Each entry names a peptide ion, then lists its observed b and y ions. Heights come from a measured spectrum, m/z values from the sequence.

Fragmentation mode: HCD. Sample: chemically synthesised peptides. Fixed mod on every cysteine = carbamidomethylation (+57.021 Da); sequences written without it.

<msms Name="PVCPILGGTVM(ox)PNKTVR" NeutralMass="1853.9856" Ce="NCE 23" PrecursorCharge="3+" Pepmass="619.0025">
<masses>175.119 197.128 357.159 357.716 375.235 431.234 480.768 559.803 567.296 588.314 644.856 680.380 701.398 714.426 749.924 794.423 829.939 840.944 861.461 879.474 895.471 994.539 1118.599 1141.574 1175.620 1288.704</masses>
<heights>2 20 36 3 1 3 1 1 2 14 12 5 3 10 100 2 80 1 4 9 2 2 1 1 3 1</heights>
<annotation>"y1" "b2" "b3" "y6^2" "y3" "y7^2" "y8^2" "y10^2" "b5" "y11^2" "y12^2" "b6" "y13^2" "y6" "y14^2" "b8" "y15^2" "b16^2" "y7" "y16^2" "b9" "b10" "y10" "b11" "y11" "y12"</annotation>
</msms>

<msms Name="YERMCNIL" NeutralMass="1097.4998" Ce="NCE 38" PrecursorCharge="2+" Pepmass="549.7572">
<masses>132.102 245.186 290.631 293.113 370.646 449.214 580.255 740.285 806.401 854.328 967.412</masses>
<heights>19 4 2 6 3 16 12 24 4 100 2</heights>
<annotation>"y1" "y2" "b4^2" "b2" "b5^2" "b3" "b4" "b5" "y6" "b6" "b7"</annotation>
</msms>

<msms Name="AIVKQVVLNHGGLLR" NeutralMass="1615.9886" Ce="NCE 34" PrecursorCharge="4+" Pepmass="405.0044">
<masses>175.119 185.128 284.197 288.203 326.698 383.720 401.287 412.292 440.262 445.274 458.309 489.796 515.330 539.330 540.350 603.359 639.419 652.389 665.404 667.407 766.432 879.516 978.584 1077.653 1205.711</masses>
<heights>36 25 6 6 63 29 3 5 35 12 21 27 100 16 21 7 11 35 3 5 33 23 17 5 2</heights>
<annotation>"y1" "b2" "b3" "y2" "y6^2" "y7^2" "y3" "b4" "y8^2" "y12^3" "y4" "y9^2" "y5" "y10^2" "b5" "y11^2" "b6" "y6" "b13^2" "y12^2" "y7" "y8" "y9" "y10" "y11"</annotation>
</msms>

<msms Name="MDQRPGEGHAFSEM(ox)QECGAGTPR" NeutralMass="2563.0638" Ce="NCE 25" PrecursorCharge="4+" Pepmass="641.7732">
<masses>175.119 272.172 279.653 359.669 373.219 424.190 430.241 481.542 488.219 501.278 504.719 530.554 540.238 558.299 573.240 613.772 616.254 657.288 669.598 718.330 721.810 795.327 797.325 811.682 814.351 847.357 847.373 859.357 923.878 975.431 1003.893 1032.404 1079.469</masses>
<heights>2 15 3 21 5 4 50 2 3 19 2 25 5 86 23 9 41 4 3 100 31 66 3 3 2 17 17 46 38 4 3 8 3</heights>
<annotation>"y1" "y2" "y6^2" "y7^2" "y3" "y8^2" "y4" "b13^3" "y9^2" "y5" "b9^2" "b14^3" "b10^2" "y6" "b15^3" "b11^2" "b16^3" "b12^2" "b17^3" "y7" "b13^2" "b14^2" "b22^3" "y22^3" "b7" "y15^2" "y8" "b15^2" "b16^2" "y9" "b17^2" "b18^2" "b10"</annotation>
</msms>

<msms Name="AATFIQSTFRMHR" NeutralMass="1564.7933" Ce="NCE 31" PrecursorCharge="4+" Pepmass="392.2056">
<masses>143.081 175.119 244.129 312.178 373.698 391.198 424.221 443.218 467.737 504.282 531.767 588.309 661.843</masses>
<heights>21 73 31 9 12 9 23 11 100 2 74 49 16</heights>
<annotation>"b2" "y1" "b3" "y2" "y5^2" "b4" "y6^2" "y3" "y7^2" "b5" "y8^2" "y9^2" "y10^2"</annotation>
</msms>

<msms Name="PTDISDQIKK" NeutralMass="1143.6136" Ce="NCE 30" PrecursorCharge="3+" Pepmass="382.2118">
<masses>147.113 199.108 275.208 314.135 388.292 416.250 427.219 524.288 631.377 718.409 831.493</masses>
<heights>71 23 66 68 28 16 32 25 35 100 36</heights>
<annotation>"y1" "b2" "y2" "b3" "y3" "y7^2" "b4" "y9^2" "y5" "y6" "y7"</annotation>
</msms>